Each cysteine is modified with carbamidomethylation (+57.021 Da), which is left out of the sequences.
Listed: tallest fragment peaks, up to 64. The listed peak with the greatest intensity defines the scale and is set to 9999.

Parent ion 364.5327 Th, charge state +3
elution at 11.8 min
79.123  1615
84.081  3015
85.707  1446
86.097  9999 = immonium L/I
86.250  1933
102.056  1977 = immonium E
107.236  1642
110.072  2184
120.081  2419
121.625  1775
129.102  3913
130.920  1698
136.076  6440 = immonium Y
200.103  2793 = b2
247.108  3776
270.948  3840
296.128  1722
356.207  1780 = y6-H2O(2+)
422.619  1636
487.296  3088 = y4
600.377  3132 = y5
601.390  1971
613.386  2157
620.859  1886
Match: AQYELIAQR
Certainty: good
Elemental formula: C48H78N14O15
Calculated monoisotopic mass: 1090.5771 Da
Intensity explained: 43%
Bonds covered: 3 of 8
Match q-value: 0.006
Precursor neutral mass: 1090.576 Da
Order not fixed by the main ion series: A1-Q2, Y3-E4, I6-R9

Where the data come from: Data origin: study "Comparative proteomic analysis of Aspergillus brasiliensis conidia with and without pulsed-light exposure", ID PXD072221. The biological material was derived from Aspergillus brasiliensis CBS 101740. Enzyme used for proteolysis: trypsin. Source instrument: Q Exactive HF.